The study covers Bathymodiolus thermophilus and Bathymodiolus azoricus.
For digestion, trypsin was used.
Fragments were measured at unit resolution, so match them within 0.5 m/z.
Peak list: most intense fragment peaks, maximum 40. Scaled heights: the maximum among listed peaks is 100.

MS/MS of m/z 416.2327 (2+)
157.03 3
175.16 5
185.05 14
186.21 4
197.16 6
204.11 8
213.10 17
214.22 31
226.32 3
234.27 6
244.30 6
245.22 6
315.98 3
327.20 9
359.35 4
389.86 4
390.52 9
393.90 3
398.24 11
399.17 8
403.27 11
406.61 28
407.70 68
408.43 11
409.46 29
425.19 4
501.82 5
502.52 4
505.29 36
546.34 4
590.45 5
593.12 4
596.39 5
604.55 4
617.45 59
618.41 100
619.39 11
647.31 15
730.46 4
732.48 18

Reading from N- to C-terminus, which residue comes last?
Residue: lysine (K).

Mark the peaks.
y6: 618.41
precursor-H2O++: 407.70
y5: 505.29
b2: 214.22
y7: 732.48
y6 iso1: 619.39
b3: 327.20
y2: 204.11
b2-NH3: 197.16
b4-NH3: 425.19

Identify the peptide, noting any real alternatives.
  VNIDSVGK (99%)

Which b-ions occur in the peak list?
b2 and b3.